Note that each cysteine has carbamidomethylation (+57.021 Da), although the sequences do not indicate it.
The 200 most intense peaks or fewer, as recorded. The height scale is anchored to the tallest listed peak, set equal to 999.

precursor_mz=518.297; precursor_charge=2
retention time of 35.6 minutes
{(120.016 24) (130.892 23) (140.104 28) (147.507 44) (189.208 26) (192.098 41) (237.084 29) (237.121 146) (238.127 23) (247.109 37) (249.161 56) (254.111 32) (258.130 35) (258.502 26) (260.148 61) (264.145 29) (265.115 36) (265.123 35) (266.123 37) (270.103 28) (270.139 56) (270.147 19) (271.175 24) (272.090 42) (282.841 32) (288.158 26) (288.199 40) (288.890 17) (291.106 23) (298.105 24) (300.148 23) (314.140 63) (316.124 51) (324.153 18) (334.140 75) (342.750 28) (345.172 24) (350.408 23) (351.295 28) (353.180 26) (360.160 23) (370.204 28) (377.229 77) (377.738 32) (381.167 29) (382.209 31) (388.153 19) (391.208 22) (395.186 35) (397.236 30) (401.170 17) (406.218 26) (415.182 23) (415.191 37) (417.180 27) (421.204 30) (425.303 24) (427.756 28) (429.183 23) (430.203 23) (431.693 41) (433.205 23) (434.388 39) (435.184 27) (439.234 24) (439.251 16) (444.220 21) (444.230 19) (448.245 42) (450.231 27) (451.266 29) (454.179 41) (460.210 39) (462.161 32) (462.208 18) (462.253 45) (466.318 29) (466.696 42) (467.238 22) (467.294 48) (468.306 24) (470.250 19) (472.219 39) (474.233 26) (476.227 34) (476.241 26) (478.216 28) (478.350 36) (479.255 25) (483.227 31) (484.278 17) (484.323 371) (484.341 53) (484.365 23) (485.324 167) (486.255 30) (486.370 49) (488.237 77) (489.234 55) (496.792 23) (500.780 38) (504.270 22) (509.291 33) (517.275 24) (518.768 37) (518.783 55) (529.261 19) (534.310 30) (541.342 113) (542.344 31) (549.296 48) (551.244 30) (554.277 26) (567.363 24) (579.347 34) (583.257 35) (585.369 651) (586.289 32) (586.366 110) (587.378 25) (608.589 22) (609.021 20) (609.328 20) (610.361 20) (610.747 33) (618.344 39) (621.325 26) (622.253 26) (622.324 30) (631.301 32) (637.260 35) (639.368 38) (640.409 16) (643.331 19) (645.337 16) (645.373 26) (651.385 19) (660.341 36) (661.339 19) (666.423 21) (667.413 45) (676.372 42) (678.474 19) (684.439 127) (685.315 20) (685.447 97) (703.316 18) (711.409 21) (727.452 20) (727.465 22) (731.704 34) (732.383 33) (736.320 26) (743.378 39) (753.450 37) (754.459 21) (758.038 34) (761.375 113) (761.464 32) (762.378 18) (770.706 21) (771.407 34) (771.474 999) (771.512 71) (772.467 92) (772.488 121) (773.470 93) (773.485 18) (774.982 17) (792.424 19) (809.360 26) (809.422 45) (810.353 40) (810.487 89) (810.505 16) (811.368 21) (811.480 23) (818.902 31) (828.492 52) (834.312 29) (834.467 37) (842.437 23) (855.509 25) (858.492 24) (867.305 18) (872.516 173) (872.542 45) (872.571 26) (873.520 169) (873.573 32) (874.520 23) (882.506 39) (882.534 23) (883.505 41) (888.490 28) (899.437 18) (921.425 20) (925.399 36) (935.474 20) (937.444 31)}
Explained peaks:
ion	m/z
y(2) +LR	288.20
y(4) +PV	484.32
y(5) +T	585.37
y(6) +V	684.44
y(7) +S	771.47
y(8) +T	872.52
b(2) +YT	265.12
y(2)-NH3	271.18
y(4)-NH3	467.29
y(5)-H2O	567.36
y(6)-H2O	666.42
y(6)-NH3	667.41
y(7)-H2O	753.45
y(7)-H2O 2+	377.23
y(8)-H2O 2+	427.76
b(2)-H2O	247.11
b(3)-H2O	334.14
b(4)-H2O	433.21
b(6)-H2O	631.30
a(2)	237.12
a(3)	324.15
precursor-H2O 2+	509.29
a(2) isotope	238.13
y(4) isotope	485.32
y(6) isotope	685.45
y(7)-H2O isotope	754.46
y(8) isotope	873.52
y(8) 2nd isotope	874.52
Sequences that fit:
1) YTSVTPVLR, 99%
Mods: none
Calculated mass: 1034.5760 Da
Bonds covered: 6 of 8
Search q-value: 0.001
Protein: Polypyrimidine tract-binding protein 1 (PTBP1, P26599)
Residues: 114-122
Species: Homo sapiens
Termini: one end was not made by the enzyme
Order not fixed by the main ion series: P6-V7, L8-R9

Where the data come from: The sample under study is from Homo sapiens. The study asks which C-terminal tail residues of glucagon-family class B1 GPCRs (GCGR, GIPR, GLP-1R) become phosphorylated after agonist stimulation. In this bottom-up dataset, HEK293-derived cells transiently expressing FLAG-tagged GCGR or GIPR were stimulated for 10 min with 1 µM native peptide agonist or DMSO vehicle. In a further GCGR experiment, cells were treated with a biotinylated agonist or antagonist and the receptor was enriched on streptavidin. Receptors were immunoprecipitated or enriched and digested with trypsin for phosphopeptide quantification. Experimental condition: strain: FreeStyle 293-F; material: cells; treatment: biotinylated GCGR antagonist; dose: 1 µM; time: 10 min. The proteins had been digested by trypsin.